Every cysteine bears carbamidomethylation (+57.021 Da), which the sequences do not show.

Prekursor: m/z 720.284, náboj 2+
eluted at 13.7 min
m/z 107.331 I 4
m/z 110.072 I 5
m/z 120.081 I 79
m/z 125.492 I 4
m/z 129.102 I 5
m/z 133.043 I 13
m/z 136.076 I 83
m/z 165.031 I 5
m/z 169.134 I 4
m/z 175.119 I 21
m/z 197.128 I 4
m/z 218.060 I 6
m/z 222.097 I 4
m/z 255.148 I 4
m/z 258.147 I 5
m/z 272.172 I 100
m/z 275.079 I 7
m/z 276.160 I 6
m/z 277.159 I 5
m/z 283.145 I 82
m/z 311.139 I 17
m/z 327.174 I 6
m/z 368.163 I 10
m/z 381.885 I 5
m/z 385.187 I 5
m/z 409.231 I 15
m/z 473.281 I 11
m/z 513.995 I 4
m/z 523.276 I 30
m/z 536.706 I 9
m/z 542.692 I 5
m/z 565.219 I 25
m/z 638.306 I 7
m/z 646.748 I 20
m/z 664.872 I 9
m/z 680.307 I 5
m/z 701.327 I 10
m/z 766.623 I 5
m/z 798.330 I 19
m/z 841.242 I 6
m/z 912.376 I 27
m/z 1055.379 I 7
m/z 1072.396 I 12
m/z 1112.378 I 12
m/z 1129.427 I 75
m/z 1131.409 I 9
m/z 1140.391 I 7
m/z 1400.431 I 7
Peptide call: FYGCNCDNHPR
Estimated probability: 0.99
Modified residues: only the fixed ones | Calculated mass: 1438.5507 Da | Matched intensity: 82% | Cleavages seen: 10 of 10 | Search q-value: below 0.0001 | Neutral mass: 1438.553 Da | Order not shown by the fragments: none
Peak identities:
110.072 → Imm-H
120.081 → Imm-F
133.043 → Imm-C(cam)
136.076 → Imm-Y
175.119 → y1
218.060 → internal GC
255.148 → y2-NH3
272.172 → y2
275.079 → internal CN
283.145 → a2
311.139 → b2
368.163 → b3
409.231 → y3
523.276 → y4
536.706 → y8++
565.219 → y9++
638.306 → y5
646.748 → y10++
798.330 → y6
912.376 → y7
1055.379 → y8-NH3
1072.396 → y8
1129.427 → y9

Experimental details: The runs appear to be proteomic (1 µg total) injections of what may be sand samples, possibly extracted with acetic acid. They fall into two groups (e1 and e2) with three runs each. Proteins were subjected to digestion with trypsin. The technique used to fragment the peptides was HCD.